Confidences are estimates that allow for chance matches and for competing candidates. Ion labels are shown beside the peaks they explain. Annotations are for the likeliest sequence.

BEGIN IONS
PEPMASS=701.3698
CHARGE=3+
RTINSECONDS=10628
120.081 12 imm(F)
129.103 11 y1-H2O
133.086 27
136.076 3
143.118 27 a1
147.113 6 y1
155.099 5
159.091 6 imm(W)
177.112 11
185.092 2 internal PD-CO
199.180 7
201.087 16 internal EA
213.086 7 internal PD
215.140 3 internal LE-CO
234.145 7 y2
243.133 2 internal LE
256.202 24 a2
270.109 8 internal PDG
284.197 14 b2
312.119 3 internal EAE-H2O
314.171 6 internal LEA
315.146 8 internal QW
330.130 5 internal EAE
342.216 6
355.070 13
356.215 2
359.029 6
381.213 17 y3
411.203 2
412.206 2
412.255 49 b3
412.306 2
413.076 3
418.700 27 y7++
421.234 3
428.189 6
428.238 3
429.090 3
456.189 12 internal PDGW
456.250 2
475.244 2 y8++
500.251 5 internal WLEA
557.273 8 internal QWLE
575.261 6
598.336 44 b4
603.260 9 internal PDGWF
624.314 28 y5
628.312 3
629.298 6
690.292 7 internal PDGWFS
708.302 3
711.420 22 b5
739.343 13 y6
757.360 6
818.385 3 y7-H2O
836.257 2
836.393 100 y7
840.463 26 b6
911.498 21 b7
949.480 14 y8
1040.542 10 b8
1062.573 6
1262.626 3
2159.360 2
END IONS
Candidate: (cam)-IIQWLEAEIIPDGWFSK (75%)
Measured neutral mass: 2101.088 Da

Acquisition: Species of origin: Homo sapiens. The study asks which proteins glioblastoma cells secrete under hypoxia in a PERK-dependent way. Conditioned serum-free media from LN308 cells were collected after 72 h under hypoxia or normoxia, with or without the PERK inhibitor GSK2606414, and analysed by label-free shotgun proteomics. Recorded for this sample: strain: LN308 glioblastoma cell line; material: conditioned medium (secretome); medium: serum-free DMEM; extract: ethanol-precipitated proteins, tryptic digest. The proteins had been digested by trypsin. Precursors were fragmented using HCD; instrument: Q Exactive.